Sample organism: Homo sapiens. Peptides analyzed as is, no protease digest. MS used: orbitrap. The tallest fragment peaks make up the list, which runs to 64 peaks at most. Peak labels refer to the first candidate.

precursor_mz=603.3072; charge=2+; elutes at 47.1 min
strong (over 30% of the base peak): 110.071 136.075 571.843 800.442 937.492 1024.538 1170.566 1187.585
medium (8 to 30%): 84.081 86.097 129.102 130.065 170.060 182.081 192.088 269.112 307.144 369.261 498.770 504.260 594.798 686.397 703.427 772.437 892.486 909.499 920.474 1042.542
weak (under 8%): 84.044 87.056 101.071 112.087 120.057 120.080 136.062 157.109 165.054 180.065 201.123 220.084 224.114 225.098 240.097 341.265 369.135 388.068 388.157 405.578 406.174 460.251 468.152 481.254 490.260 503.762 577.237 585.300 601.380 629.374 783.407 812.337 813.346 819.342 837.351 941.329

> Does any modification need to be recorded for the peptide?
None.

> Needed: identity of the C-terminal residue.
That is tyrosine (Y).

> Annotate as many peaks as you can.
m/z 182.081: y1 +Y
m/z 269.112: y2 +S
m/z 406.174: y3 +H
m/z 577.237: y5 +GN
m/z 837.351: y7 +PY
m/z 369.261: b3 +RLV
m/z 629.374: b5 +PY
m/z 686.397: b6 +G
m/z 800.442: b7 +N
m/z 937.492: b8 +H
m/z 1024.538: b9 +S
m/z 388.157: y3-H2O
m/z 819.342: y7-H2O
m/z 783.407: b7-NH3
m/z 920.474: b8-NH3
m/z 460.251: b8-H2O 2+
m/z 503.762: b9-H2O 2+
m/z 504.260: b9-NH3 2+
m/z 341.265: a3
m/z 601.380: a5
m/z 909.499: a8
m/z 594.798: p-NH3 2+
m/z 225.098: internal HS
m/z 86.097: immonium L/I
m/z 87.056: immonium N
m/z 110.071: immonium H
m/z 112.087: immonium R-NH3
m/z 136.075: immonium Y

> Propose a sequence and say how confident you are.
RLVPYGNHSY (high)

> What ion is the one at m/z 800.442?
That's b7 at m/z 800.442, in other words the first 7 residues (RLVPYGN), charge 1+.

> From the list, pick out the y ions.
y1, y2, y3, y5 and y7.

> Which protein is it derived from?
Beclin-1 (BECN1, Q14457), residues 329 to 338.

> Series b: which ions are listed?
b3, b5, b6, b7, b8 and b9.